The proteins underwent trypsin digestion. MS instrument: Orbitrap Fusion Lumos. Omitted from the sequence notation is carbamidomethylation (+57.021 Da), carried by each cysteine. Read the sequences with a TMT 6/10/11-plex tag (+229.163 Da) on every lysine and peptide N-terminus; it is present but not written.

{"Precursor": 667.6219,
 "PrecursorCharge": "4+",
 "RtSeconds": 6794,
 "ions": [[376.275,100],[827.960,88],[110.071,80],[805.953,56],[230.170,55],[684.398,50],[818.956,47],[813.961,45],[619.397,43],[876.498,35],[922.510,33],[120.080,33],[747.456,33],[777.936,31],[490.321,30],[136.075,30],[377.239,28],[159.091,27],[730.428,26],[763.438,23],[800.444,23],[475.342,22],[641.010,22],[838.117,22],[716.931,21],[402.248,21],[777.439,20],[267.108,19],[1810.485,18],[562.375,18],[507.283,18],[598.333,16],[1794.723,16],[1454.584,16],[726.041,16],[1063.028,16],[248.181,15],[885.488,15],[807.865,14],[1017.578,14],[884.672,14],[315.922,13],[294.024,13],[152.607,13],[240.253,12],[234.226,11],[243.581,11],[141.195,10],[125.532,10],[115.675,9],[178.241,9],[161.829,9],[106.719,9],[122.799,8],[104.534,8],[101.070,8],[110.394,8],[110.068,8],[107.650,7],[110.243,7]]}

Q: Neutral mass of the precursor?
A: It comes to 2666.458 Da, via (m/z − 1.00728) × 4.

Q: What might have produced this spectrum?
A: FIPLARPDVEWTHEQGSVK 99%

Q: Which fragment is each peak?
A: imm(Q) at 101.070, imm(H) at 110.071, imm(F) at 120.080, imm(W) at 159.091, cleaved tag at 230.170, internal HE at 267.108, y1 at 376.275, b1 at 377.239, y2 at 475.342, b2 at 490.321, y7++ at 507.283, y3 at 562.375, y4 at 619.397, b14+++ at 641.010, b10++ at 684.398, y5-NH3 at 730.428, y5 at 747.456, b11++ at 777.439, b11++ iso1 at 777.936, b12-H2O++ at 818.956, b12++ at 827.960, y6 at 876.498

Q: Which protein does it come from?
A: Deoxynucleoside triphosphate triphosphohydrolase SAMHD1 (SAMHD1, A0ABI8AJ15), residues 221 to 239.

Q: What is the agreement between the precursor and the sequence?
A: Calculated m/z: 667.6219; error: 0.0 ppm.